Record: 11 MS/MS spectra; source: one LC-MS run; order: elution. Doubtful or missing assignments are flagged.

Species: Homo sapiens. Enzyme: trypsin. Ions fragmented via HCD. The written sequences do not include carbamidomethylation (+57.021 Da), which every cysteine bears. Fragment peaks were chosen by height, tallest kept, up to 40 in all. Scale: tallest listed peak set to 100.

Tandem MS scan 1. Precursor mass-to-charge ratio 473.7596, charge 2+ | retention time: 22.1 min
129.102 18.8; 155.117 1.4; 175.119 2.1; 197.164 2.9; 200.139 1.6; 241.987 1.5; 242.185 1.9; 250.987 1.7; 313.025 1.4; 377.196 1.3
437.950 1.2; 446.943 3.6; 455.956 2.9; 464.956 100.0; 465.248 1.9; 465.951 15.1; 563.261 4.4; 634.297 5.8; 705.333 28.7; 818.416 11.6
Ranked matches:
1) KIAAGEMAR, probability 99%
Mods: none | Calculated mass: 945.5066 Da | Explained intensity: 28%
Fragment annotation:
175.119 → y1
242.185 → b2
377.196 → y3
465.248 → precursor-NH3++
563.261 → y5
634.297 → y6
705.333 → y7
818.416 → y8

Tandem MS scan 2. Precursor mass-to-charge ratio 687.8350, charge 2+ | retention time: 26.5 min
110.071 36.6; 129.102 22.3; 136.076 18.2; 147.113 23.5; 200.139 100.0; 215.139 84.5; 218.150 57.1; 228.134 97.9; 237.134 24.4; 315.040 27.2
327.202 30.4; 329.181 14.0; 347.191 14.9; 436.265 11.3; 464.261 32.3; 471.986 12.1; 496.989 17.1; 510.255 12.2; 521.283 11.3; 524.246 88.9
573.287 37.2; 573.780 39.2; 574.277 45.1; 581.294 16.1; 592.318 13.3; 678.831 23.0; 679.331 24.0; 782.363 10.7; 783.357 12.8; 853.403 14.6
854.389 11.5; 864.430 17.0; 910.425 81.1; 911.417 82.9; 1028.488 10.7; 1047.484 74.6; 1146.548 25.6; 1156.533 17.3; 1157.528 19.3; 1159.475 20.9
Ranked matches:
1) NIVHGASNAYEAK via the M+1 peak, probability 90%
Mods: none | Calculated mass: 1372.6735 Da | Explained intensity: 76%
Fragment annotation:
110.071 → Imm-H
129.102 → y1-H2O
136.076 → Imm-Y
147.113 → y1
200.139 → a2
218.150 → y2
228.134 → b2
237.134 → VH internal
327.202 → b3
329.181 → y3-H2O
347.191 → y3
436.265 → a4
464.261 → b4
510.255 → y4
521.283 → b5
524.246 → y10++
573.780 → y11++
574.277 → y11++ isotope
581.294 → y5
592.318 → b6
678.831 → precursor-NH3++
679.331 → precursor-NH3++ isotope
782.363 → y7
853.403 → y8
864.430 → b9
910.425 → y9
1047.484 → y10
1146.548 → y11
1156.533 → b11
1157.528 → b11 isotope

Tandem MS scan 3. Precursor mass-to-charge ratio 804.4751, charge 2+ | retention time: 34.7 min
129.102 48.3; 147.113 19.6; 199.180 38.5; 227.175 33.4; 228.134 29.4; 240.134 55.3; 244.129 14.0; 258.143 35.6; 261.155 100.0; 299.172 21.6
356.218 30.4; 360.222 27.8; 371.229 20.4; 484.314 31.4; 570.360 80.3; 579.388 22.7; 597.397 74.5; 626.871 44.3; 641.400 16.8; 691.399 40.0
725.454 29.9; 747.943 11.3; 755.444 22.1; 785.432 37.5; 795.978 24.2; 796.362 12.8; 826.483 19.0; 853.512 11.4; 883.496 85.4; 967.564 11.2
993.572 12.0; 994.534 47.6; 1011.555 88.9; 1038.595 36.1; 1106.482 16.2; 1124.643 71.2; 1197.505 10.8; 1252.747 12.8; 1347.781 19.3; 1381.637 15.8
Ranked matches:
1) IIEKIQGANAPLVNK, probability 99%
Mods: none | Calculated mass: 1606.9406 Da | Explained intensity: 90%
Fragment annotation:
129.102 → y1-H2O
147.113 → y1
199.180 → a2
227.175 → b2
240.134 → EK-H2O internal
244.129 → y2-NH3
258.143 → EK internal
261.155 → y2
299.172 → IQG internal
356.218 → b3
360.222 → y3
371.229 → IEK internal
484.314 → b4
570.360 → y5
579.388 → b5-H2O
597.397 → b5
626.871 → y12++
641.400 → y6
691.399 → y13++
725.454 → b6
747.943 → y14++
755.444 → y7
795.978 → precursor-NH3++
826.483 → y8
853.512 → b8
883.496 → y9
967.564 → b9
994.534 → y10-NH3
1011.555 → y10
1038.595 → b10
1124.643 → y11
1252.747 → y12
1347.781 → b13

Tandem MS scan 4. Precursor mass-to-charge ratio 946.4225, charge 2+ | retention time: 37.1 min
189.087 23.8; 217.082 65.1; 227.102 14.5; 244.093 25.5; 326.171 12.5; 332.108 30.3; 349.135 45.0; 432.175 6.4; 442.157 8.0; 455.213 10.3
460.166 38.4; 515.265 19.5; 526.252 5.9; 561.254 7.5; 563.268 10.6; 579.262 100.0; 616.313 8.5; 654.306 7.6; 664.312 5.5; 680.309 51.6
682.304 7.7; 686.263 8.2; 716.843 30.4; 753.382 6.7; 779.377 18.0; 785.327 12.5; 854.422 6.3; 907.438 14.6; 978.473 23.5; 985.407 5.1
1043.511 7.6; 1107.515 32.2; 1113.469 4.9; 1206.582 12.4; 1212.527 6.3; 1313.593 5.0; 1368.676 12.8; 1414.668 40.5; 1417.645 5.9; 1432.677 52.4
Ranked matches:
1) SEDQPEVEAQVTPGM[Oxidation]MK, probability 50%
2) SEDQPEVEAQVTPGMM[Oxidation]K, probability 50%
Positional isomers that this scan does not fully resolve.
Fragment annotation under the best match:
189.087 → a2
217.082 → b2
227.102 → PE internal
244.093 → DQ internal
326.171 → PEV internal
332.108 → b3
432.175 → a4
442.157 → b4-H2O
455.213 → PEVE internal
460.166 → b4
515.265 → y5-CH4SO
526.252 → PEVEA internal
579.262 → y5
616.313 → y6-CH4SO
654.306 → PEVEAQ internal
680.309 → y6
686.263 → b6
716.843 → y13++
779.377 → y7
785.327 → b7
907.438 → y8
978.473 → y9
985.407 → b9
1043.511 → y10-CH4SO
1107.515 → y10
1113.469 → b10
1206.582 → y11
1212.527 → b11
1313.593 → b12
1368.676 → y13-CH4SO
1414.668 → y13-H2O
1432.677 → y13

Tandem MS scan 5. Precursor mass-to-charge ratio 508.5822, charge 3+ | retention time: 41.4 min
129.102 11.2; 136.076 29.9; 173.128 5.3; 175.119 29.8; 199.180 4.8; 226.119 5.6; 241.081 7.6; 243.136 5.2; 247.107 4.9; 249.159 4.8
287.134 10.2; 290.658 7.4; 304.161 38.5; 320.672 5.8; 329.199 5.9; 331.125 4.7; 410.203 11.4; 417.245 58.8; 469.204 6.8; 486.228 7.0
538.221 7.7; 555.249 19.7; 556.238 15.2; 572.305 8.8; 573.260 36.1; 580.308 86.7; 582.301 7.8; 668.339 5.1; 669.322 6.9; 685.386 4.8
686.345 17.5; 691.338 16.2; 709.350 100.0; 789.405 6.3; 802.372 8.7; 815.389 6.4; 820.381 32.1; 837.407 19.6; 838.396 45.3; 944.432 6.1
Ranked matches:
1) NKQDSLQ[Deamidated]EYLER, probability 99%
Mods: deamidation on Q7 | Calculated mass: 1522.7264 Da | Explained intensity: 83%
Fragment annotation:
136.076 → Imm-Y
175.119 → y1
226.119 → b2-NH3
243.136 → LQ[Deamidated] internal
287.134 → b5++
290.658 → y4++
304.161 → y2
331.125 → QDS internal
417.245 → y3
469.204 → b4-NH3
486.228 → b4
555.249 → b5-H2O
556.238 → b5-NH3
573.260 → b5
580.308 → y4
668.339 → b6-H2O
669.322 → b6-NH3
686.345 → b6
691.338 → y5-H2O
709.350 → y5
815.389 → b7
820.381 → y6-H2O
838.396 → y6
944.432 → b8

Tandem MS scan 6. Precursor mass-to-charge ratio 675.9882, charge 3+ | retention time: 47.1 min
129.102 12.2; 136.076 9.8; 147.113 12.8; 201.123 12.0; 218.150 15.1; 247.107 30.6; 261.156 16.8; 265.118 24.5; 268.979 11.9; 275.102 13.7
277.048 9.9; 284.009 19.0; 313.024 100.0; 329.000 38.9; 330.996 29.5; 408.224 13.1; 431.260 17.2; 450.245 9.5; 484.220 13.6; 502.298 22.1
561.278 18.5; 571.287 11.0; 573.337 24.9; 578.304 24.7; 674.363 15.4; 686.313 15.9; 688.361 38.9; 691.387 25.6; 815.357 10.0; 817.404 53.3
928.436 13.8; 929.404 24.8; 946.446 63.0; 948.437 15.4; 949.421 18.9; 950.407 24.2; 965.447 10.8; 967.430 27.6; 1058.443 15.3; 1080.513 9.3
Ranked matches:
1) QHLAQ[Deamidated]LCDIEEDAANVAK, probability 95%
Mods: deamidation on Q5 | Calculated mass: 2024.9473 Da | Explained intensity: 47%
Fragment annotation:
129.102 → y1-H2O
147.113 → y1
201.123 → y2-NH3
218.150 → y2
431.260 → y4
450.245 → b4
484.220 → b8++
502.298 → y5
561.278 → b5-H2O
573.337 → y6
674.363 → b6-H2O
688.361 → y7
817.404 → y8
928.436 → y9-H2O
946.446 → y9
949.421 → b8-H2O
950.407 → b8-NH3
967.430 → b8
1080.513 → b9

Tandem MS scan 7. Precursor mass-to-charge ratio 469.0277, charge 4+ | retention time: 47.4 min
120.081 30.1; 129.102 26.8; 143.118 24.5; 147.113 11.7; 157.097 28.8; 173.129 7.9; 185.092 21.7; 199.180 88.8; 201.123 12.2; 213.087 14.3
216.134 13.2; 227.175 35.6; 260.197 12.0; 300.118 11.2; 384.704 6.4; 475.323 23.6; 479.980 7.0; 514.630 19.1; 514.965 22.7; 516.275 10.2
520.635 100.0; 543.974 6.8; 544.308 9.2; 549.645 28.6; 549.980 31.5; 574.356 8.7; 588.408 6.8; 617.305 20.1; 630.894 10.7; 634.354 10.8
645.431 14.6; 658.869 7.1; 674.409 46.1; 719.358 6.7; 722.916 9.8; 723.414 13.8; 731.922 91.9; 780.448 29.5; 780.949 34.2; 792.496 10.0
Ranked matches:
1) LLSPDSIRAQFGISKLK, probability 99%
Mods: none | Calculated mass: 1872.0833 Da | Explained intensity: 84%
Fragment annotation:
120.081 → Imm-F
129.102 → y1-H2O
147.113 → y1
157.097 → SP-CO internal
173.129 → LS-CO internal
185.092 → SP internal
199.180 → a2
201.123 → LS internal
213.087 → PD internal
216.134 → SK internal
227.175 → b2
260.197 → y2
300.118 → SPD internal
475.323 → y4
520.635 → y14+++
549.645 → y15+++
549.980 → y15+++ isotope
574.356 → y10++
588.408 → y5
630.894 → y11++
645.431 → y6
674.409 → y12++
722.916 → y13-H2O++
723.414 → y13-NH3++
731.922 → y13++
780.448 → y14++
780.949 → y14++ isotope
792.496 → y7

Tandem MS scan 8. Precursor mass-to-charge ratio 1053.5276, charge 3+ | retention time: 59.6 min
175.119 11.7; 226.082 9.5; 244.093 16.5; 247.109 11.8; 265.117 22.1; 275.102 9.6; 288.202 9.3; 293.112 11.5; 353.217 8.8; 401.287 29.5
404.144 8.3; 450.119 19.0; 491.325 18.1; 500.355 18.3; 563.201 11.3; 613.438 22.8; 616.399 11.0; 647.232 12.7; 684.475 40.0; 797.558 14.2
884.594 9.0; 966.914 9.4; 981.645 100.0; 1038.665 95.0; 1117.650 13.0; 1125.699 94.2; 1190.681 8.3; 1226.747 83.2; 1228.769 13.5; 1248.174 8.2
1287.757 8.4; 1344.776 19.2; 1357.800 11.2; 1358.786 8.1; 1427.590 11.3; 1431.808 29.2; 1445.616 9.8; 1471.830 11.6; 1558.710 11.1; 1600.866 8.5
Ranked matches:
1) EYENEDYFNKLIENMTSGPSLALVLLR, probability 99%
Mods: none | Calculated mass: 3157.5642 Da | Explained intensity: 78%
Fragment annotation:
175.119 → y1
226.082 → EN-H2O internal
244.093 → EN internal
265.117 → a2
275.102 → b2-H2O
288.202 → y2
293.112 → b2
401.287 → y3
404.144 → b3-H2O
491.325 → y9++
500.355 → y4
613.438 → y5
647.232 → b5-H2O
684.475 → y6
797.558 → y7
884.594 → y8
966.914 → b15++
981.645 → y9
1038.665 → y10
1125.699 → y11
1226.747 → y12
1445.616 → b11
1471.830 → y14
1558.710 → b12
1600.866 → y15

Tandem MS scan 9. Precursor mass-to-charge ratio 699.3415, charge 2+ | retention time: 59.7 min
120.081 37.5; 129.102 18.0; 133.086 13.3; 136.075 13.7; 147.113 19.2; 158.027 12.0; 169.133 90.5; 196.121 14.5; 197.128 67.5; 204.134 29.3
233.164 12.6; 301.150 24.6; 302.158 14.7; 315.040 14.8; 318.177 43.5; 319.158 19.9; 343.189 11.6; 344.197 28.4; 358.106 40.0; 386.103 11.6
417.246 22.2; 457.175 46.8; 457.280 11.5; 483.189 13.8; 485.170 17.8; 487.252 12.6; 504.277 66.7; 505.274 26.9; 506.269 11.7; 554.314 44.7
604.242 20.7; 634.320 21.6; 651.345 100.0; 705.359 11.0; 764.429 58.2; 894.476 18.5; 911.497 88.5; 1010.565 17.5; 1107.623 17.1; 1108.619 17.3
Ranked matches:
1) CEPVFLFSVNGK via the M+1 peak, probability 90%
Mods: only the fixed ones | Calculated mass: 1395.6857 Da | Explained intensity: 72%
Fragment annotation:
120.081 → Imm-F
129.102 → y1-H2O
147.113 → y1
169.133 → PV-CO internal
197.128 → PV internal
204.134 → y2
301.150 → y3-NH3
318.177 → y3
344.197 → PVF internal
417.246 → y4
457.280 → PVFL internal
487.252 → y5-NH3
504.277 → y5
554.314 → y10++
634.320 → y6-NH3
651.345 → y6
764.429 → y7
894.476 → y8-NH3
911.497 → y8
1010.565 → y9
1107.623 → y10
1108.619 → y10 isotope

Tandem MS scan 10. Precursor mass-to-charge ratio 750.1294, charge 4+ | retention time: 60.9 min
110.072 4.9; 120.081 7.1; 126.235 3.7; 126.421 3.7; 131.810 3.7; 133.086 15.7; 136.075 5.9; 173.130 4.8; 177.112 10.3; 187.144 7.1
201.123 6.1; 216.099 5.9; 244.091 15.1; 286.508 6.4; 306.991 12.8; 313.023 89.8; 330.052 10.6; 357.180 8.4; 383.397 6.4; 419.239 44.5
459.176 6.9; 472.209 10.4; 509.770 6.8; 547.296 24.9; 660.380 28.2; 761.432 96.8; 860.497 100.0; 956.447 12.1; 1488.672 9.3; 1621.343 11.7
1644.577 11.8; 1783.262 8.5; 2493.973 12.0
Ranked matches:
1) NELNEDEILHFAVAEADNIVTLQPFR, probability 90%
Mods: none | Calculated mass: 2996.4880 Da | Explained intensity: 57%
Fragment annotation:
110.072 → Imm-H
120.081 → Imm-F
173.130 → VT-CO internal
201.123 → VT internal
216.099 → a2
244.091 → b2
357.180 → b3
419.239 → y3
547.296 → y4
660.380 → y5
761.432 → y6
860.497 → y7

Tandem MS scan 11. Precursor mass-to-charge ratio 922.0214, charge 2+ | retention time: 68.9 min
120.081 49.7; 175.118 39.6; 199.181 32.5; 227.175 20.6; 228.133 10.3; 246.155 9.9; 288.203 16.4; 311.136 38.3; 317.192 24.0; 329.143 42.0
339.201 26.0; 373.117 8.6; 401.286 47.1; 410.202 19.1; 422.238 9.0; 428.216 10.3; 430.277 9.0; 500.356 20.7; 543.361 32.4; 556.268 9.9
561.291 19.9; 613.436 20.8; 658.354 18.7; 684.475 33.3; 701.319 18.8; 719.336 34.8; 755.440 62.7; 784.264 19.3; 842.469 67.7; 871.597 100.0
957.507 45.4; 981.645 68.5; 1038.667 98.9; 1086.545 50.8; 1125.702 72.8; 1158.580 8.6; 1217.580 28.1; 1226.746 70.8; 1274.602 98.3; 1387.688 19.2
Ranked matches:
1) LIENM[Oxidation]TSGPSLALVLLR, probability 99%
Mods: oxidation on M5 | Calculated mass: 1842.0285 Da | Explained intensity: 39%
Fragment annotation:
175.118 → y1
199.181 → a2
227.175 → b2
288.203 → y2
401.286 → y3
500.356 → y4
613.436 → y5
684.475 → y6
701.319 → b6-NH3
981.645 → y9
1038.667 → y10
1125.702 → y11
1226.746 → y12
Probably mixed in: EAQVQYPLQTFAIGMEDSPDLLAAR/3 at m/z 921.79, with y2 246.155, y3 317.192, b3 329.143, b4 428.216, y4 430.277, y5 543.361, b6 719.336, y7 755.440, y8 842.469, y10 1086.545, b10 1158.580, y11 1217.580, y12 1274.602, y13 1387.688